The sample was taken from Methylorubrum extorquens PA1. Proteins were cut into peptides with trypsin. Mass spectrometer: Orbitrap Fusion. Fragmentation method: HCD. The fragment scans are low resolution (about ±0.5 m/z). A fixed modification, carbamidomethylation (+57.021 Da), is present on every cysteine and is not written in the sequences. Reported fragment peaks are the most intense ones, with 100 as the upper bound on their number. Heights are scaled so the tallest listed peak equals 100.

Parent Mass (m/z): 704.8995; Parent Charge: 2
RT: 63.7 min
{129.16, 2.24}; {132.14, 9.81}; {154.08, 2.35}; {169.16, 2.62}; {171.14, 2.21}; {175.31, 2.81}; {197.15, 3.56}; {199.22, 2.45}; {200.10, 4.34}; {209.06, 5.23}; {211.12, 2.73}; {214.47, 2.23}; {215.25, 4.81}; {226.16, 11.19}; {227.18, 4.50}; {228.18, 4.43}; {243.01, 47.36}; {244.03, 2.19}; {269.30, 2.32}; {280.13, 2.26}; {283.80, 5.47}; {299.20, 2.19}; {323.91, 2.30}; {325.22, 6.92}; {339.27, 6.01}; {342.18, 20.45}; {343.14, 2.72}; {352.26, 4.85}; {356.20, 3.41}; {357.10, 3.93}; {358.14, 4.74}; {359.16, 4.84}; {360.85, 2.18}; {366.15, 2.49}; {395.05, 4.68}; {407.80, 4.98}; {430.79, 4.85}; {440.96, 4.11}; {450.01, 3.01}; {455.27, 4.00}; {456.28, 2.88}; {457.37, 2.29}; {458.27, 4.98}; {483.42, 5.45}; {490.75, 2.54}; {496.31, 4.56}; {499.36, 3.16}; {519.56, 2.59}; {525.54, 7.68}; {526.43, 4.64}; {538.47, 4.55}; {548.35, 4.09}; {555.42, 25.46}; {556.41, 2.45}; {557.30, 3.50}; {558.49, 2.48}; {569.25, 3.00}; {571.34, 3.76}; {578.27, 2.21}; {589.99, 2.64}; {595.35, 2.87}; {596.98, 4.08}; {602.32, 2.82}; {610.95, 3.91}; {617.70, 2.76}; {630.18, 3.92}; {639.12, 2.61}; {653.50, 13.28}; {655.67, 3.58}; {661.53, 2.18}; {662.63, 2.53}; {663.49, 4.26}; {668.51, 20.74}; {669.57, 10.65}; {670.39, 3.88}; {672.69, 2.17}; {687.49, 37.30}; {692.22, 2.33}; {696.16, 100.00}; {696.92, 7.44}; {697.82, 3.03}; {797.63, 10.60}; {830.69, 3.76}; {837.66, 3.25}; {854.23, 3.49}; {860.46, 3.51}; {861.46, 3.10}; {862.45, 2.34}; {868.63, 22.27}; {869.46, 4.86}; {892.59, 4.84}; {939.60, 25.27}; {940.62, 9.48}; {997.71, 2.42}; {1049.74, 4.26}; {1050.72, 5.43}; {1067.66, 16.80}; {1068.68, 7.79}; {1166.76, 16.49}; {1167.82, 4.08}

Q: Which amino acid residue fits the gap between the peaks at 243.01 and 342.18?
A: Between the peaks lies a gap of 99.17, matching valine (V), for which the residue mass is 99.07.

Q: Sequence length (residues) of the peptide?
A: Length: 13 residues.

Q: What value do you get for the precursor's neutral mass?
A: Multiplying (m/z − 1.00728) by 2 gives a neutral mass of 1407.784 Da.

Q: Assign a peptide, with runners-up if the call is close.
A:
1. NQVQAAELPGLLR	almost certain

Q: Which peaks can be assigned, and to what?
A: 175.31: y1, 215.25: a2, 226.16: b2-NH3, 243.01: b2, 325.22: b3-NH3, 342.18: b3, 458.27: y4, 555.42: y5, 556.41: y5 isotope, 595.35: b6-NH3, 668.51: y6, 669.57: y6 isotope, 696.16: prec-H2O 2+, 797.63: y7, 868.63: y8, 869.46: y8 isotope, 939.60: y9, 940.62: y9 isotope, 1049.74: y10-H2O, 1067.66: y10, 1068.68: y10 isotope, 1166.76: y11, 1167.82: y11 isotope

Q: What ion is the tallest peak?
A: m/z 696.16 is identified as prec-H2O 2+, representing the whole peptide after loss of water.